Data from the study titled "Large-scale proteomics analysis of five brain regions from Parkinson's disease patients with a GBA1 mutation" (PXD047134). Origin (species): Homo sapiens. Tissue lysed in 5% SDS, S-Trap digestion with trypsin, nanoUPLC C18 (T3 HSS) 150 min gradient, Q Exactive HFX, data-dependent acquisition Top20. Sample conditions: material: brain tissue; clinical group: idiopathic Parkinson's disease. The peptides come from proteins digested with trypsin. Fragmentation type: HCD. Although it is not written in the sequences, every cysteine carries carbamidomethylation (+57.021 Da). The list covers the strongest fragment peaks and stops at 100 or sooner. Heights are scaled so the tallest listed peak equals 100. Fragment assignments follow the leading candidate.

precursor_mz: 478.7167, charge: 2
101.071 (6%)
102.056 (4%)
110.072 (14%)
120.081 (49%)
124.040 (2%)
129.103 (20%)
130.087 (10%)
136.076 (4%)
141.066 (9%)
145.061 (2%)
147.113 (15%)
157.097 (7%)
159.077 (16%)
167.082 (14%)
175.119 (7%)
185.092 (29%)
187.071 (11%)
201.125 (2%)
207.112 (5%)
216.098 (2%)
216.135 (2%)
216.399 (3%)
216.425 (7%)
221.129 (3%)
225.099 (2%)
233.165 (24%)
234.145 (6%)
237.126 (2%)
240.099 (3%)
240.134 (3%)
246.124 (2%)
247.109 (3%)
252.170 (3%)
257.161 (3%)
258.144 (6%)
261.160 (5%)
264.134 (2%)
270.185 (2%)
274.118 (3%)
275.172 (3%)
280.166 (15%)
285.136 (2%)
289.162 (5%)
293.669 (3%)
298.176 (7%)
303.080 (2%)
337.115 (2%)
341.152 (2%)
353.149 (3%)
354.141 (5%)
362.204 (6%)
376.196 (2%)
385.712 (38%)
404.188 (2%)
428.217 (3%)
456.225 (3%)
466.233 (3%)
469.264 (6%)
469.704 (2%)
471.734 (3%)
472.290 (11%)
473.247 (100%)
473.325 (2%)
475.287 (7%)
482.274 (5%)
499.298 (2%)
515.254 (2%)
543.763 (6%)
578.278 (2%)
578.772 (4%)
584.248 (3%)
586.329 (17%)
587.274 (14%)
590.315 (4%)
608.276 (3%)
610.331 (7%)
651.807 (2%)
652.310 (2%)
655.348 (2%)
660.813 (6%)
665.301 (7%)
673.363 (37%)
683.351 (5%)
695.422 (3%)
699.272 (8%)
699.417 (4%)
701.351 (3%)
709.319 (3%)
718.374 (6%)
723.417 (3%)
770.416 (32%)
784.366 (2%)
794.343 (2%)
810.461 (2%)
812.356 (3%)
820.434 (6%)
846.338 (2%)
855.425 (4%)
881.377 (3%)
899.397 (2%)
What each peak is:
175.119	y1 +R
289.162	y2 +N
404.188	y3 +D
608.276	y5 +GF
665.301	y6 +G
274.118	b2-H2O
101.071	a1
264.134	a2
469.704	precursor-H2O²⁺
120.081	F immonium
136.076	Y immonium
Sequences that fit:
1. QYGGFDNR | 90%
Precursor error: +4.2 ppm
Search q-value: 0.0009
From protein: Receptor-type tyrosine-protein phosphatase S (PTPRS, Q13332)
Position in protein: 1227-1234
Taxon: Homo sapiens
Neutral mass: 955.419 Da
Residues the ladder does not order: Q1-Y2, G4-F5
Likely interfering peptide: RLPDQLSK, 2+, precursor 478.78. Ions: y1 147.113, y2 234.145, y4 475.287, b4 482.274, y5 590.315, b5 610.331, b6 723.417